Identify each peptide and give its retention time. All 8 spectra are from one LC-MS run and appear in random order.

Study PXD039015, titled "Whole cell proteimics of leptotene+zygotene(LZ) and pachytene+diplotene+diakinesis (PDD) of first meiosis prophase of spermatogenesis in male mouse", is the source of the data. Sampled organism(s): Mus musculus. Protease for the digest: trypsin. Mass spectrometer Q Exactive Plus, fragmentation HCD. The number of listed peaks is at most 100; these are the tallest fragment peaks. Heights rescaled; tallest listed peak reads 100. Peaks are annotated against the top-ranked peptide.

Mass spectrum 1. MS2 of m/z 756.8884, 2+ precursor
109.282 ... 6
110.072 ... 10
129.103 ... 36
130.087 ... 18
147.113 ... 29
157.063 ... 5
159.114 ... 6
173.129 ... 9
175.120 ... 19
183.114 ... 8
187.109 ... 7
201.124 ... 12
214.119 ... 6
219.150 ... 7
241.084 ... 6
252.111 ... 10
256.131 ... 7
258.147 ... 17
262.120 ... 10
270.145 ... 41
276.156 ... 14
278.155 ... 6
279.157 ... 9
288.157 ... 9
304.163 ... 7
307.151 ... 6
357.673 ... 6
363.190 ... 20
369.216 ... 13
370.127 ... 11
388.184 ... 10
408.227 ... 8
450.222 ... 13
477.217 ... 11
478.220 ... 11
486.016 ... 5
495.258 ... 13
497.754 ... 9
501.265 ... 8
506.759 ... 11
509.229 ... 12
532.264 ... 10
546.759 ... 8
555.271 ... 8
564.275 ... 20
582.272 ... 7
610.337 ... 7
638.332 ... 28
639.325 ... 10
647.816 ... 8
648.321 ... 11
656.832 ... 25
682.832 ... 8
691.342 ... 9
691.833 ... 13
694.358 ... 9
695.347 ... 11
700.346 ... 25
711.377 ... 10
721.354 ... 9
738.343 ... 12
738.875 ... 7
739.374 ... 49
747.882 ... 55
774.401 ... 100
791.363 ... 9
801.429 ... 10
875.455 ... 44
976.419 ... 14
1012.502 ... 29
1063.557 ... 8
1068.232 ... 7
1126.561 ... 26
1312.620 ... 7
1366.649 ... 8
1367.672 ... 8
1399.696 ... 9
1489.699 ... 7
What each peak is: 147.113 is y1 +K, 276.156 is y2 +E, 363.190 is y3 +S, 450.222 is y4 +S, 774.401 is y7 +PLN, 875.455 is y8 +T, 1012.502 is y9 +H, 506.759 is y9++, 1126.561 is y10 +N, 656.832 is y12++ +SV, 1399.696 is y13 +S, 700.346 is y13++, 201.124 is b2 +IS, 288.157 is b3 +S, 501.265 is b5 +VN, 638.332 is b6 +H, 739.374 is b7 +T, 1063.557 is b10 +PLN, 1366.649 is b13 +SSE, 129.103 is y1-H2O, 130.087 is y1-NH3, 258.147 is y2-H2O, 497.754 is y9-H2O++, 555.271 is y10-NH3++, 647.816 is y12-H2O++, 648.321 is y12-NH3++, 691.342 is y13-H2O++, 691.833 is y13-NH3++, 183.114 is b2-H2O, 270.145 is b3-H2O, 369.216 is b4-H2O, 173.129 is a2, 610.337 is a6, 711.377 is a7, 747.882 is p-H2O++, 159.114 is internal SV-CO, 187.109 is internal SV, 214.119 is internal VN, 252.111 is internal NH, 388.184 is internal SSVN, 110.072 is imm(H)
Sequences that fit:
* ISSVNHTPLNSSEK (0.99)
Elution time: 63.0 minutes

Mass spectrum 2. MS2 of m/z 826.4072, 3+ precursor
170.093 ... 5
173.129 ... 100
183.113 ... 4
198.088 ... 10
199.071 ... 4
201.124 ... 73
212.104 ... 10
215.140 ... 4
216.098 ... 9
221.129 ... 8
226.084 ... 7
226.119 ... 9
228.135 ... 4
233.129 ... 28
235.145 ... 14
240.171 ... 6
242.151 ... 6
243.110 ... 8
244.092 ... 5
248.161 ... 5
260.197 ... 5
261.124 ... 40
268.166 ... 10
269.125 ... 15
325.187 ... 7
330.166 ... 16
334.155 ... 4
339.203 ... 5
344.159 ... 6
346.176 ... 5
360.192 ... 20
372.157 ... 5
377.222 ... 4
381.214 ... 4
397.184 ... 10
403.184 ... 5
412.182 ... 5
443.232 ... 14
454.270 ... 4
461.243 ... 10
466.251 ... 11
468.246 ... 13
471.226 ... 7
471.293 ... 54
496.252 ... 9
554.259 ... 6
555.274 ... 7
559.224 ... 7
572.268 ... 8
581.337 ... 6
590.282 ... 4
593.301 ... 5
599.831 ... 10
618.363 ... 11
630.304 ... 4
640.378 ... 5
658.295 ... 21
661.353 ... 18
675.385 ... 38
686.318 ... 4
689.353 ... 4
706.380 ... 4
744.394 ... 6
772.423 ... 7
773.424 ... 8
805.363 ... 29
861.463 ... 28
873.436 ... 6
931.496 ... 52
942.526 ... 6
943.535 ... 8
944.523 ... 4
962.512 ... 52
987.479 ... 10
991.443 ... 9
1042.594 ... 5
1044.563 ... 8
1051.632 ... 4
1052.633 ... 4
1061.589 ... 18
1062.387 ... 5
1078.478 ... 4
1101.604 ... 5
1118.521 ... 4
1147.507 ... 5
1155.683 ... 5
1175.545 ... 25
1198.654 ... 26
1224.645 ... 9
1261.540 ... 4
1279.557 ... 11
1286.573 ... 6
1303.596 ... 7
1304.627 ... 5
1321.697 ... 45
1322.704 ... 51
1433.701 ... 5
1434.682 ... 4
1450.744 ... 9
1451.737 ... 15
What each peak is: 377.222 is y3 +MVK, 593.301 is y5 +TD, 706.380 is y6 +L, 931.496 is y8 +PQ, 466.251 is y8++, 1044.563 is y9 +L, 1101.604 is y10 +G, 1198.654 is y11 +P, 599.831 is y11++, 559.224 is b5, 658.295 is b6 +V, 805.363 is b7 +F, 403.184 is b7++, 991.443 is b8 +W, 1078.478 is b9 +S, 1279.557 is b11 +SN, 360.192 is y3-NH3, 689.353 is y6-NH3, 1147.507 is b10-H2O, 1261.540 is b11-H2O, 630.304 is a6
Sequences that fit:
* HGSYNVFWSSNPGLPQLTDMVK (0.99)
Elution time: 124.6 minutes

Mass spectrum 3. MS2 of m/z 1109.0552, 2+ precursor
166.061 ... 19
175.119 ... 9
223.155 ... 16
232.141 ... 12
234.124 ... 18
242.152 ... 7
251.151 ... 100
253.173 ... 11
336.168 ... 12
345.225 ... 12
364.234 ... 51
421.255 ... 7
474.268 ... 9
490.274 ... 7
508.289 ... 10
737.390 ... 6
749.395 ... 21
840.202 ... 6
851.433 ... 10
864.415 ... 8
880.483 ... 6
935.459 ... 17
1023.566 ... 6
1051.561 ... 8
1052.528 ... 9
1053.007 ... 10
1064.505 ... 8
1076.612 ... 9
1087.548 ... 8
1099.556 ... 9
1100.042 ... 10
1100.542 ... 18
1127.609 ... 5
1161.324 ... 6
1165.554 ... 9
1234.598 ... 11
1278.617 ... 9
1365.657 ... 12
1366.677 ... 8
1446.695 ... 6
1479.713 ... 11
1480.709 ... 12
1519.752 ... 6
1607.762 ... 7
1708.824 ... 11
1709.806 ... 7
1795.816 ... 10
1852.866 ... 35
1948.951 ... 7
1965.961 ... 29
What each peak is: 175.119 is y1 +R, 232.141 is y2 +G, 345.225 is y3 +L, 474.268 is y4 +E, 749.395 is y6 +FQ, 864.415 is y7 +D, 935.459 is y8 +A, 1064.505 is y9 +E, 1165.554 is y10 +T, 1278.617 is y11 +L, 1365.657 is y12 +S, 1479.713 is y13 +N, 1607.762 is y14 +Q, 1708.824 is y15 +T, 1795.816 is y16 +S, 1852.866 is y17 +G, 1965.961 is y18 +L, 251.151 is b2 +LH, 364.234 is b3 +L, 421.255 is b4 +G, 508.289 is b5 +S, 737.390 is b7 +TQ, 851.433 is b8 +N, 1051.561 is b10 +SL, 1948.951 is y18-NH3, 490.274 is b5-H2O, 223.155 is a2, 1099.556 is p-H2O++, 1100.042 is p-NH3++, 1100.542 is p-NH3++ 13C, 1480.709 is y13 13C
Sequences that fit:
* LHLGSTQNSLTEADFQELGR selected as M+1 (0.90)
Elution time: 103.2 minutes

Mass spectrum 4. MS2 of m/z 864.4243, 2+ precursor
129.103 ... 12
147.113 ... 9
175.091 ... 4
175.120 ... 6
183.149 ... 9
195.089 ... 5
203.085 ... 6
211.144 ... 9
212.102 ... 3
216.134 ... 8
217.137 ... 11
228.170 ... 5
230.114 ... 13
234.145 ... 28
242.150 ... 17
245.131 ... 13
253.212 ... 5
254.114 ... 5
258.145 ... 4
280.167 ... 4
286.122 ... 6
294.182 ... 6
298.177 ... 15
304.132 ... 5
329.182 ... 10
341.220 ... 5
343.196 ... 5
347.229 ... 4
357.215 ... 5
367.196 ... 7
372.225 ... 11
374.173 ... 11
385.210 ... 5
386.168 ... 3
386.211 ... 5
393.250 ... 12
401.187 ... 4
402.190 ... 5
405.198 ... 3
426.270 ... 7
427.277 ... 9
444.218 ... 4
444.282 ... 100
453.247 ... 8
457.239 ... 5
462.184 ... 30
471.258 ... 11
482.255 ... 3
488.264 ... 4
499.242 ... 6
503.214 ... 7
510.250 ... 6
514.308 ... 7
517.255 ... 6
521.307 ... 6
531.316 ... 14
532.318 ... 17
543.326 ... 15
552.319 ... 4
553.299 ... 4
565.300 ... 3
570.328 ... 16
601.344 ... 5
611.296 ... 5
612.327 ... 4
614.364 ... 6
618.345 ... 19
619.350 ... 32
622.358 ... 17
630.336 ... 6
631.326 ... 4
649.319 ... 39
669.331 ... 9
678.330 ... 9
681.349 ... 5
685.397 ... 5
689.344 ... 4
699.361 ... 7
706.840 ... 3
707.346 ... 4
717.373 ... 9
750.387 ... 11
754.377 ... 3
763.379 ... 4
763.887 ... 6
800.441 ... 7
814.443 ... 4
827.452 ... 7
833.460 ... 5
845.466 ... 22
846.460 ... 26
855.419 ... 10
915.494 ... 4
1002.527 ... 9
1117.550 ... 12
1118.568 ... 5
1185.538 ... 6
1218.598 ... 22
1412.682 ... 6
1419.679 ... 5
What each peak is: 175.120 is y1 +R, 543.326 is y5, 614.364 is y6 +A, 685.397 is y7 +A, 814.443 is y8 +E, 915.494 is y9 +T, 1002.527 is y10 +S, 1117.550 is y11 +D, 1218.598 is y12 +T, 678.330 is y13++ +H, 1412.682 is y14 +G, 706.840 is y14++, 763.379 is y15++ +I, 203.085 is b2 +AM, 510.250 is b5 +IGH, 611.296 is b6 +T, 1185.538 is b12, 372.225 is y3-NH3, 669.331 is y13-H2O++, 754.377 is y15-H2O++, 175.091 is a2, 482.255 is a5, 855.419 is p-H2O++, 707.346 is y14++ 13C, 763.887 is y15++ 13C
Sequences that fit:
* AMIGHTDSTEAAPGTIR (0.99)
Elution time: 74.3 minutes

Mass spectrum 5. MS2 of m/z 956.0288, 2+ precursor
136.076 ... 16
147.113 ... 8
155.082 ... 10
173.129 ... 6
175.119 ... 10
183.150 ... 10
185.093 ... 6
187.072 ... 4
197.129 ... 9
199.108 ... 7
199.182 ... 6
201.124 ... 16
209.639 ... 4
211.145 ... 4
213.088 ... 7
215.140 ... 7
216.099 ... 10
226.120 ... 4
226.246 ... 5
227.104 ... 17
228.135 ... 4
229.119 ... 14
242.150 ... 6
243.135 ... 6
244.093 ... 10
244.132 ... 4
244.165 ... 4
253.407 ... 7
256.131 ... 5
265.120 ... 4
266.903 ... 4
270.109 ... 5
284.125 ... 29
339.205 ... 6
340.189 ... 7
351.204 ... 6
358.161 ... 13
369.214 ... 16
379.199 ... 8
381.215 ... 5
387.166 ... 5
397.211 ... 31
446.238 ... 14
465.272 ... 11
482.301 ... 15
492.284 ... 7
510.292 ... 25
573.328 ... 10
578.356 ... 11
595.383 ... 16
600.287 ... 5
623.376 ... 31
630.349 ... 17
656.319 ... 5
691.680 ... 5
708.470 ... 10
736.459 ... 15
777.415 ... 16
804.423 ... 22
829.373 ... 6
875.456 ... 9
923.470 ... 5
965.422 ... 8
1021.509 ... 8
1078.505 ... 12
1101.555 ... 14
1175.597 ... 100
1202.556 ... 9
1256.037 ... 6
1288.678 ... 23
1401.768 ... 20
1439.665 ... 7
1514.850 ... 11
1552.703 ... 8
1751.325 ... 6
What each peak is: 147.113 is y1 +K, 573.328 is y5, 630.349 is y6 +G, 777.415 is y7 +F, 1175.597 is y11, 1288.678 is y12 +L, 1401.768 is y13 +L, 1514.850 is y14 +I, 155.082 is b2 +GP, 284.125 is b3 +E, 397.211 is b4 +I, 510.292 is b5 +I, 623.376 is b6 +L, 736.459 is b7 +L, 379.199 is b4-H2O, 492.284 is b5-H2O, 256.131 is a3, 369.214 is a4, 482.301 is a5, 595.383 is a6, 708.470 is a7, 173.129 is internal IS-CO, 183.150 is internal LP-CO, 185.093 is internal PS, 199.108 is internal PE-CO, 201.124 is internal IS, 211.145 is internal LP, 215.140 is internal EI-CO, 227.104 is internal PE, 243.135 is internal EI, 340.189 is internal PEI
Sequences that fit:
* GPEIILLPSVDFGPEISK (0.99)
Elution time: 136.5 minutes

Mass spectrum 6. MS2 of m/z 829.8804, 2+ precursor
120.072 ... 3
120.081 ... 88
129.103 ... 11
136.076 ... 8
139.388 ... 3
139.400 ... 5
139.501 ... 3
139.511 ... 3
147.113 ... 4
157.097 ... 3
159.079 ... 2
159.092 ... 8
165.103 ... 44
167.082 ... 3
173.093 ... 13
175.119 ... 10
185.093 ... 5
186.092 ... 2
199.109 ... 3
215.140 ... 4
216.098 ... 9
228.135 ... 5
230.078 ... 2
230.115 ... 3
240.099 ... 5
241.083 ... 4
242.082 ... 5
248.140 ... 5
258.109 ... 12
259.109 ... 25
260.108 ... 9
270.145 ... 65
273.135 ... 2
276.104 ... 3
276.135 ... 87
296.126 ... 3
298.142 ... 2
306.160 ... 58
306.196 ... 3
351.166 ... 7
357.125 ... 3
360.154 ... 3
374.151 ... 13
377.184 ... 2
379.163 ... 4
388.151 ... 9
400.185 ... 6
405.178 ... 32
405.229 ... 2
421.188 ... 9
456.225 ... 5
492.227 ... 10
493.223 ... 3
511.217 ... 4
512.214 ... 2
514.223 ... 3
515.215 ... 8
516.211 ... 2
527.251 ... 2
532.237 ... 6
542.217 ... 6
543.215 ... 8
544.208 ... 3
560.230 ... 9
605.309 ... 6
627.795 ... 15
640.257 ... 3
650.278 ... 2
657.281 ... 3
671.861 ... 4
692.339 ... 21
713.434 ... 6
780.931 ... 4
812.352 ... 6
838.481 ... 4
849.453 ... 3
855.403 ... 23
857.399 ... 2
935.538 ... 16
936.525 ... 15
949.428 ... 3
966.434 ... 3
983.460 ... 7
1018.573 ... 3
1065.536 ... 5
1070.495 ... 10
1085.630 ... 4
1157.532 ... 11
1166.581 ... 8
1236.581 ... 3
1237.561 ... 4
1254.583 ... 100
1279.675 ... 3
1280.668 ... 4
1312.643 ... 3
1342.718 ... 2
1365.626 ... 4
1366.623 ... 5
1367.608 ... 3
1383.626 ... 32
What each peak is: 175.119 is y1 +R, 306.160 is y2 +M, 421.188 is y3 +D, 492.227 is y4 +A, 605.309 is y5 +L, 692.339 is y6 +S, 855.403 is y7 +Y, 983.460 is y8 +Q, 1070.495 is y9 +S, 1157.532 is y10 +S, 1254.583 is y11 +P, 627.795 is y11++, 1383.626 is y12 +E, 276.135 is b2 +FQ, 405.178 is b3 +E, 966.434 is y8-NH3, 1236.581 is y11-H2O, 1237.561 is y11-NH3, 1365.626 is y12-H2O, 259.109 is b2-NH3, 388.151 is b3-NH3, 248.140 is a2, 377.184 is a3, 157.097 is internal PS-CO, 167.082 is internal PS-H2O, 185.093 is internal PS, 230.115 is internal QE-CO, 240.099 is internal QE-H2O, 258.109 is internal QE, 400.185 is internal PSSQ, 650.278 is internal PSSQYS, 120.081 is imm(F), 136.076 is imm(Y), 1366.623 is y12-H2O 13C
Sequences that fit:
* FQEPSSQYSLADMR (0.99)
Probable second peptide in the scan: TGGYLTESGYVNLQR (2+, m/z 829.42): 159.079 is b2, 216.098 is b3, 379.163 is b4, 1065.536 is y9, 1166.581 is y10, 1279.675 is y11
Elution time: 97.6 minutes

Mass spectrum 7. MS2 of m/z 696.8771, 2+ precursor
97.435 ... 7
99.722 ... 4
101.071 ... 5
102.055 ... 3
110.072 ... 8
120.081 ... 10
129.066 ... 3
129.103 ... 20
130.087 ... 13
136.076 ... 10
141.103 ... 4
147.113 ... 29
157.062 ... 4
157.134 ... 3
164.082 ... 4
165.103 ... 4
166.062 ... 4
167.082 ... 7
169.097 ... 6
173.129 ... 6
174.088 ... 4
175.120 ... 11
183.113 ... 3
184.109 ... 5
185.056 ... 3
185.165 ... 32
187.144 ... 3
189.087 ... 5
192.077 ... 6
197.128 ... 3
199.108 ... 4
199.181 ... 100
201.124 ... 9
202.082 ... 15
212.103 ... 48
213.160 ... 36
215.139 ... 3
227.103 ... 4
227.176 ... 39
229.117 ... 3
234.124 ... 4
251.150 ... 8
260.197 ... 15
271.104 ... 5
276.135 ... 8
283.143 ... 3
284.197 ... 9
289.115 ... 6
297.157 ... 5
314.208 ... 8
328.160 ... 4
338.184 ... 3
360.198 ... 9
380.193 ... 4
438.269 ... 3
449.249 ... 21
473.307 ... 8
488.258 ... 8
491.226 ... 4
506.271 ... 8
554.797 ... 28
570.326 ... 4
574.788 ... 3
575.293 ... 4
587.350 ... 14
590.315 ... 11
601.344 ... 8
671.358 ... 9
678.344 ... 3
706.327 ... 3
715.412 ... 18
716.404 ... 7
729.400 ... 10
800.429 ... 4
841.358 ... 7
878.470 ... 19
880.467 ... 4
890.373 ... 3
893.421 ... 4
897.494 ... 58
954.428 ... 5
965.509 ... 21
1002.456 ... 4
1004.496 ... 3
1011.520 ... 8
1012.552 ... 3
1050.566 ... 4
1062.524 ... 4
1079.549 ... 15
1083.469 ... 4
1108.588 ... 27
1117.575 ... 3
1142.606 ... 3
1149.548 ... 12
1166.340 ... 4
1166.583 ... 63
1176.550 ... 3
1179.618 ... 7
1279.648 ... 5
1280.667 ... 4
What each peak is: 147.113 is y1 +K, 260.197 is y2 +I, 473.307 is y4 +NV, 587.350 is y5 +N, 715.412 is y6 +Q, 878.470 is y7 +Y, 965.509 is y8 +S, 1079.549 is y9 +N, 1166.583 is y10 +S, 1279.648 is y11 +L, 227.176 is b2 +LL, 314.208 is b3 +S, 678.344 is b6 +NSY, 129.103 is y1-H2O, 130.087 is y1-NH3, 570.326 is y5-NH3, 1062.524 is y9-NH3, 1149.548 is y10-NH3, 574.788 is y10-H2O++, 199.181 is a2, 271.104 is internal SNS-H2O, 289.115 is internal SNS, 328.160 is internal NNV, 101.071 is imm(Q), 136.076 is imm(Y), 575.293 is y10-H2O++ 13C
Sequences that fit:
* LLSNSYQNNVIK (0.90)
Elution time: 84.5 minutes

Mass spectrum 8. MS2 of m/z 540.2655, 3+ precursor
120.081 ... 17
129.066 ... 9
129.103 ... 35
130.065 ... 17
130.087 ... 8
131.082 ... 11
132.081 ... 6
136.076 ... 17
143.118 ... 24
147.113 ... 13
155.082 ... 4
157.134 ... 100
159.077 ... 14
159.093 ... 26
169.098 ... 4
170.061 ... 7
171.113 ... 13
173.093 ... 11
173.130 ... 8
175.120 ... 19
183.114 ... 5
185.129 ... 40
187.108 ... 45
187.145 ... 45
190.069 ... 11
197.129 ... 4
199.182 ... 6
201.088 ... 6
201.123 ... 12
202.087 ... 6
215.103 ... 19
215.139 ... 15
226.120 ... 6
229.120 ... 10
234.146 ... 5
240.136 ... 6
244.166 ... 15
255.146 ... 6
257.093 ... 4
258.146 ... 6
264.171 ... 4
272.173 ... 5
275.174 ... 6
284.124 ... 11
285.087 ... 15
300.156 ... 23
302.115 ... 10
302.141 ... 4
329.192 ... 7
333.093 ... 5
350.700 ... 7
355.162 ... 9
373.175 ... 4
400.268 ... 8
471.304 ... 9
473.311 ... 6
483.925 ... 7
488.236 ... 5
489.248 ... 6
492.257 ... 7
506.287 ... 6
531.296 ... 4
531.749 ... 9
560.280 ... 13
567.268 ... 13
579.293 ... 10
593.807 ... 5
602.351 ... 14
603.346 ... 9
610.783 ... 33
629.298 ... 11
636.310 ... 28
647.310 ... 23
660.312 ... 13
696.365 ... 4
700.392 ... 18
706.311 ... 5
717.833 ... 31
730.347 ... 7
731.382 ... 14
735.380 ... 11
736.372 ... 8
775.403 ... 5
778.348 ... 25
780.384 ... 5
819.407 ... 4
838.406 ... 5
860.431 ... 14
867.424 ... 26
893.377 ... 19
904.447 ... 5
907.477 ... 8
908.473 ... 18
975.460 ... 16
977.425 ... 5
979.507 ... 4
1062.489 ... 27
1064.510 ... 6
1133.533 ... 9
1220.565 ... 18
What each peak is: 147.113 is y1 +K, 244.166 is y2 +P, 400.268 is y3 +R, 471.304 is y4 +A, 602.351 is y5 +M, 731.382 is y6 +E, 860.431 is y7 +E, 975.460 is y8 +D, 488.236 is y8++, 1062.489 is y9 +S, 531.749 is y9++, 1133.533 is y10 +A, 567.268 is y10++, 1220.565 is y11 +S, 610.783 is y11++, 660.312 is y12++ +V, 717.833 is y13++ +D, 185.129 is b2 +AL, 300.156 is b3 +D, 129.103 is y1-H2O, 130.087 is y1-NH3, 157.134 is a2, 240.136 is internal VSA-H2O, 258.146 is internal VSA, 373.175 is internal DVSA
Sequences that fit:
* ALDVSASDEEMARPK (0.99)
Elution time: 77.8 minutes